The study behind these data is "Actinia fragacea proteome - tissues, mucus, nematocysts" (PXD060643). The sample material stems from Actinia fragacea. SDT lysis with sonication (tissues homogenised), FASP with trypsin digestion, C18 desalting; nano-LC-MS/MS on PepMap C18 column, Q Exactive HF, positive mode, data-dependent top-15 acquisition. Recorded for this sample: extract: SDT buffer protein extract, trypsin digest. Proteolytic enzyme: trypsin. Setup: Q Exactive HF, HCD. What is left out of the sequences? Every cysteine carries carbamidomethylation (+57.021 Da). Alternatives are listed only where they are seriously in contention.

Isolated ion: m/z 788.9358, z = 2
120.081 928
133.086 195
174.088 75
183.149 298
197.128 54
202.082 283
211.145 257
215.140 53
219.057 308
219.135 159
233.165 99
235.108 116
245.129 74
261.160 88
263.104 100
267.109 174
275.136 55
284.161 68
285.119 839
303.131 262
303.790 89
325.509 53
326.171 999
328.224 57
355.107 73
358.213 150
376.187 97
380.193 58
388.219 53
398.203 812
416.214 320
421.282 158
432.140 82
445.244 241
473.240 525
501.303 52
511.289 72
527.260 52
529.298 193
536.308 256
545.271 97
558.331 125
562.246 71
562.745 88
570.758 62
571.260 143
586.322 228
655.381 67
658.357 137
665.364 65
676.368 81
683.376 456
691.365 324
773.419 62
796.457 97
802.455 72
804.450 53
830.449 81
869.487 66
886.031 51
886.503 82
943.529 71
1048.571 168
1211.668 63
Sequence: NSTIIFPLPIDFIS (confidence 99%)
Monoisotopic mass: 1575.8548 Da; Cleavage: one end was not made by the enzyme
Fragment annotation:
  120.081 imm(F)
  174.088 a2
  183.149 int. PL-CO
  197.128 int. TI-H2O
  202.082 b2
  211.145 int. PL
  215.140 int. TI
  219.135 y2
  233.165 int. IF-CO
  235.108 int. DF-CO
  245.129 int. FP
  261.160 int. IF
  263.104 int. DF
  275.136 a3
  285.119 b3-H2O
  303.131 b3
  326.171 int. PID
  328.224 int. TII
  358.213 int. IFP
  376.187 int. IDF
  388.219 a4
  398.203 b4-H2O
  416.214 b4
  421.282 int. PLPI
  473.240 int. PIDF
  501.303 a5
  511.289 b5-H2O
  529.298 b5
  536.308 int. PLPID
  586.322 int. PIDFI
  658.357 b6-H2O
  676.368 b6
  683.376 int. PLPIDF
  691.365 y6
  773.419 b7
  804.450 y7
  886.503 b8
  1048.571 y9
  1211.668 b11